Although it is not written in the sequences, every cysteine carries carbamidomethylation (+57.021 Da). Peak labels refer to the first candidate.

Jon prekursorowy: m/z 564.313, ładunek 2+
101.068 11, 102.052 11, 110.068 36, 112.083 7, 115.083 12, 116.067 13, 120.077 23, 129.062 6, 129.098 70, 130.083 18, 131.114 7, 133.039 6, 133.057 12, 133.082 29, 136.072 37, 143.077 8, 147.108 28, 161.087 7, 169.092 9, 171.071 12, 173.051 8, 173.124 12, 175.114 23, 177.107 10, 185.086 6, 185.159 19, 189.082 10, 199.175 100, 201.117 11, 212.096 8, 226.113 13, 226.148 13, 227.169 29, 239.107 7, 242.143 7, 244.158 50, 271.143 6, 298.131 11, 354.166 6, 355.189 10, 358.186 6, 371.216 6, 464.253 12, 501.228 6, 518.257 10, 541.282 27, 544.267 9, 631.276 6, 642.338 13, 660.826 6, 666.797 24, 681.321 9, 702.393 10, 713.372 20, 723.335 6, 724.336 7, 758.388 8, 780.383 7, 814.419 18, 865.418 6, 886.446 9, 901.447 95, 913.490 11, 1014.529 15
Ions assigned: 901.45 = y7, 1014.53 = y8
Sequences that fit:
1) LLYSYLNNK 85%
2) anything else 15%
PTMs: none | Calculated monoisotopic mass: 1126.6023 Da | Matched intensity: 10% | Backbone bonds with an ion: 2 of 8 | Observed mass: 1126.611 Da

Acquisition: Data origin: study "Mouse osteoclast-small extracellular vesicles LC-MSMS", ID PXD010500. Species of origin: Mus musculus. Experimental condition: strain: RAW264.7; material: small extracellular vesicles from maturing osteoclasts; treatment: RANKL 100 ng/mL and M-CSF 10 ng/mL; medium: alpha-MEM with 10% FBS; extract: 100,000 g pellet, tryptic digest. The digestion used trypsin. The mass spectrometer was Q Exactive.